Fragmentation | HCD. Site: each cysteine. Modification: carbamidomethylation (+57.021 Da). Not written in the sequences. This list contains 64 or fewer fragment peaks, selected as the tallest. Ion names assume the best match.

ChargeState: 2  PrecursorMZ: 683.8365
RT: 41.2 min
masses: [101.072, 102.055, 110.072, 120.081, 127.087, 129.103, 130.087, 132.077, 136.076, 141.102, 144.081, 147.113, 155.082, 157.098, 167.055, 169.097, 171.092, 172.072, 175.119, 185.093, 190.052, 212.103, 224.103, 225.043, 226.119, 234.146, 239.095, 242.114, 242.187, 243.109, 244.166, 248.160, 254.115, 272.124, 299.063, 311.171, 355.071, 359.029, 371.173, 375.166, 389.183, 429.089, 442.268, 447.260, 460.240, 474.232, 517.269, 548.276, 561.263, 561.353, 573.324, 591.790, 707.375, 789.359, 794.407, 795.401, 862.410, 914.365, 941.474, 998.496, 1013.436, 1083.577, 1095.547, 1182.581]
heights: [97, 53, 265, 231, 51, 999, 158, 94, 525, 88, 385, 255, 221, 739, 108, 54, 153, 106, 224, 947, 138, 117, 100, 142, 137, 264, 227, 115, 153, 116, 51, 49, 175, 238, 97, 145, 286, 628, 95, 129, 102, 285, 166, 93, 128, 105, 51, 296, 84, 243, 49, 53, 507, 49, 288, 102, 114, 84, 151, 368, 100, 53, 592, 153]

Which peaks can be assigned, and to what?
y_1 +K (147.113), y_2 +S (234.146), y_4 +NV (447.260), y_6 +PY (707.375), y_7 +S (794.407), y_8 +F (941.474), y_9 +G (998.496), y_10 +P (1095.547), y_10++ (548.276), y_11 +S (1182.581), y_11++ (591.790), b_2 +SP (185.093), b_3 +S (272.124), y_1-H2O (129.103), y_1-NH3 (130.087), b_3-H2O (254.115), a_2 (157.098), internal PG-CO (127.087), internal PG (155.082), internal SPG-H2O (224.103), internal SPG (242.114), internal PYN (375.166), internal SPGF (389.183), internal PYNVS (561.263), imm F (120.081), imm Y (136.076)

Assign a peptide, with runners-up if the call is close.
- SPSPGFSPYNVSK (prob. 99%)

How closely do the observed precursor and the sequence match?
+1.4 ppm, based on a calculated m/z of 683.8355.